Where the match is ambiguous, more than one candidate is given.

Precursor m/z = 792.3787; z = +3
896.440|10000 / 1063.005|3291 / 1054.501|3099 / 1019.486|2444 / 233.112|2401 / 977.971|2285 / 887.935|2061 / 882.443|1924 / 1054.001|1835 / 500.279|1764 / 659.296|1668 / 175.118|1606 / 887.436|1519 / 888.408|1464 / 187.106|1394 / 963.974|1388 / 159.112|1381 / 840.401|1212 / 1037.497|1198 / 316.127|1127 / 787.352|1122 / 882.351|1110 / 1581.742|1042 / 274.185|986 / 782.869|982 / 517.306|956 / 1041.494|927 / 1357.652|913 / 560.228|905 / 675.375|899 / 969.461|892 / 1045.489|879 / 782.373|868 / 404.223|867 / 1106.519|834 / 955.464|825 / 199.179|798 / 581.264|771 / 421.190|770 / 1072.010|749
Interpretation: DSGDGKVQTLGAVEHSPLYTSVD
Confidence in the match: fairly confident, 90%
Elemental formula: C101H159N27O39
Calculated mass: 2374.1288 Da
Precursor error: -6.1 ppm
Bonds covered: 8 of 22
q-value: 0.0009
Order not shown by the fragments: D1-K6, T9-E14, H15-S16, P17-L18, T20-S21, V22-D23
Annotation: internal SV-CO 159.11, internal SV 187.11, y2 233.11, y4 421.19, b6 560.23, b7 659.30, b16-H2O++ 782.37, b16-H2O++ 13C 782.87, b8 787.35, b18-H2O++ 887.44, b18-NH3++ 887.94, b18++ 896.44, b19-NH3++ 969.46, b19++ 977.97, b20-H2O++ 1019.49, b21-H2O++ 1063.01, b21++ 1072.01, b14 1357.65, b16 1581.74

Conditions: Digestion of the proteins employed trypsin. Measured on Orbitrap Fusion Lumos (HCD).